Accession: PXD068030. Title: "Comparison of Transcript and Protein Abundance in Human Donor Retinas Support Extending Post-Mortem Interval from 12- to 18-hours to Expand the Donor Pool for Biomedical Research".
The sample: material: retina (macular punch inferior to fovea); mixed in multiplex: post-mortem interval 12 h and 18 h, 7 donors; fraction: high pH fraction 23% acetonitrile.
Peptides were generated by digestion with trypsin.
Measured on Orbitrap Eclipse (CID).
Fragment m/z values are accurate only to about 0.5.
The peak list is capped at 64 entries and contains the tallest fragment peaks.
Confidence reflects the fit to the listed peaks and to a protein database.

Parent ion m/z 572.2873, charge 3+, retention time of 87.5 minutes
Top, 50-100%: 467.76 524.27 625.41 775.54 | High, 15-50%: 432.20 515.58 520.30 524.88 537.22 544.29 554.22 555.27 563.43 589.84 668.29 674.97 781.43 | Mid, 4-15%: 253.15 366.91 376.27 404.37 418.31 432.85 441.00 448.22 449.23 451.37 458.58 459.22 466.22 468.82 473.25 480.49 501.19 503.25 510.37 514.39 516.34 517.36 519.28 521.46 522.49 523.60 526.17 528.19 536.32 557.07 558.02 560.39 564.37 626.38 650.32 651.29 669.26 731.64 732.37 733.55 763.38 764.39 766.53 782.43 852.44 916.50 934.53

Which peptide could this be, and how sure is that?
[+304.2071]-SQPDMAIMAVNSF
Probability correct: 99%
Other contenders: none in contention

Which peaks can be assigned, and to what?
253.15 = y2, 466.22 = y4, 537.22 = y5, 668.29 = y6, 781.43 = y7, 852.44 = y8, 520.30 = b2, 732.37 = b4, 934.53 = b6, 467.76 = b6^2+, 524.27 = b7^2+, 589.84 = b8^2+, 625.41 = b9^2+, 674.97 = b10^2+, 775.54 = b12^2+, 448.22 = y4-H2O, 449.23 = y4-NH3, 519.28 = y5-H2O, 650.32 = y6-H2O, 763.38 = y7-H2O, 503.25 = b2-NH3, 515.58 = b7-H2O^2+, 521.46 = b2 isotope, 669.26 = y6 isotope, 733.55 = b4 isotope, 782.43 = y7 isotope

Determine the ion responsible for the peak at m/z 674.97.
The peak at m/z 674.97 is the ion b10^2+, which here means the first 10 residues (SQPDMAIMAV), charge 2+.

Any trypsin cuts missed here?
None present.

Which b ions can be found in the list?
b2, b4, b6, b7, b8, b9, b10 and b12.